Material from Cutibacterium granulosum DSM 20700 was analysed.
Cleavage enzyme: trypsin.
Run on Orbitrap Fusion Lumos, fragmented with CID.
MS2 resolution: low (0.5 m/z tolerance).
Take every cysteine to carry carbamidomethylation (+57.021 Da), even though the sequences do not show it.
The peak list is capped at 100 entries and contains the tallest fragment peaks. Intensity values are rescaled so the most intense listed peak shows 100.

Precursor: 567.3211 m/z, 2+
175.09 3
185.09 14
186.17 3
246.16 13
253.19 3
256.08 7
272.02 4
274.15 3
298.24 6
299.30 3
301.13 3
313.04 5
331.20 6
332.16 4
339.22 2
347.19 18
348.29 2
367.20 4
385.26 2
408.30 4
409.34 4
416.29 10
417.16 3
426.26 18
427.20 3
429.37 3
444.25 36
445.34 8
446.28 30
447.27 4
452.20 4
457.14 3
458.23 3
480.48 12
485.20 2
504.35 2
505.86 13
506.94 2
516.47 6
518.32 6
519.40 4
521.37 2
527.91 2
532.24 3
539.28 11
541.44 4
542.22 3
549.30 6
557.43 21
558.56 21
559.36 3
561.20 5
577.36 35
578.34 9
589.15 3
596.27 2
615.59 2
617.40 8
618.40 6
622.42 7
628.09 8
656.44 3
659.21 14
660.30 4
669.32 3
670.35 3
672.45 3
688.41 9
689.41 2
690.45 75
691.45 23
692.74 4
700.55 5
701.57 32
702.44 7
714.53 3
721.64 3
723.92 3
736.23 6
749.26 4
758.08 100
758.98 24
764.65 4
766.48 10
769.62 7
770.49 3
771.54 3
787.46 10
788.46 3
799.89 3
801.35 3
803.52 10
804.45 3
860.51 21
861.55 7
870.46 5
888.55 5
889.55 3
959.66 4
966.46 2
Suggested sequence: SSVGIIMVTAR
Probability: 99%
Alternative assignments: none close
Modifications: none
Molecular formula: C48H88N14O15S
Cleavages seen: 8 of 10
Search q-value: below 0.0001
Taxon: Cutibacterium granulosum
Precursor neutral mass: 1132.628 Da
Matched peaks: y3 347.19, y4 446.28, y5 577.36, y6 690.45, y7 803.52, y8 860.51, y9^2 480.48, b3 274.15, b4 331.20, b5 444.25, b6 557.43, b7 688.41, b8 787.46, b9 888.55, b3-18 256.08, b5-18 426.26, b6-18 539.28, b9-18 870.46, a5 416.29, y2 or a3 246.16, b5-18 iso1 427.20, b5 iso1 445.34, y4 iso1 447.27, y5 iso1 578.34, b7 iso1 689.41, y6 iso1 691.45, b8 iso1 788.46, y7 iso1 804.45, y8 iso1 861.55, b9 iso1 889.55